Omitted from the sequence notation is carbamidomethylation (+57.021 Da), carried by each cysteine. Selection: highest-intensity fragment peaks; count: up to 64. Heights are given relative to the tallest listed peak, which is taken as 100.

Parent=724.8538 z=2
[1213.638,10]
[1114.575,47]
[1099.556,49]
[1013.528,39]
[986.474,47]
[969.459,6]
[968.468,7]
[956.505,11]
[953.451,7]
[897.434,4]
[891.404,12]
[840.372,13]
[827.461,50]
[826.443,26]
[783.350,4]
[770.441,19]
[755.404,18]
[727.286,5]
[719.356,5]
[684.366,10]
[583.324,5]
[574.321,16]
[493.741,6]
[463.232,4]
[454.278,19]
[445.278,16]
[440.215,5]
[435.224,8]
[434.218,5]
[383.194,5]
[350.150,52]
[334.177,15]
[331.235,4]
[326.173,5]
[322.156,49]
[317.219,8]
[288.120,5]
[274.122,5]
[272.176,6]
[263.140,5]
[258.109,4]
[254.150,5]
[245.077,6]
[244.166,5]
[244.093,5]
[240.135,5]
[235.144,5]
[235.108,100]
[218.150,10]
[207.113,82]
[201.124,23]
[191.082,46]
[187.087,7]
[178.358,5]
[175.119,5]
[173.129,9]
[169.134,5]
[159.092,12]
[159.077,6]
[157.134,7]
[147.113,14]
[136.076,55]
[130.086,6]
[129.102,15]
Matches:
1. YWLCAATEHGIK, 99%
Modified residues: only the fixed ones
Precursor mass error: +0.8 ppm
Share of listed intensity explained: 39%
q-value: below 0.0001
From protein: Small ribosomal subunit protein RACK1z (RACK1A, O24456)
Position in protein: 248-259
Species: Arabidopsis thaliana
Observed mass: 1447.693 Da
Labelled peaks: [(129.102, "y1-H2O"), (130.086, "y1-NH3"), (136.076, "imm(Y)"), (147.113, "y1"), (159.092, "imm(W)"), (317.219, "y3"), (322.156, "a2"), (334.177, "y6-NH3 2+"), (350.150, "b2"), (454.278, "y4"), (463.232, "b3"), (493.741, "y9 2+"), (583.324, "y5"), (684.366, "y6"), (755.404, "y7"), (826.443, "y8"), (968.468, "y9-H2O"), (986.474, "y9"), (1099.556, "y10")]

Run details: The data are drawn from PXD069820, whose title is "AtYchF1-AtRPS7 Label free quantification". Sample source (organism): Arabidopsis thaliana. Sample details: material: whole seedlings; time: 11 days old. The proteins had been digested by trypsin. Spectra were acquired by HCD fragmentation; the instrument was Orbitrap Fusion Lumos.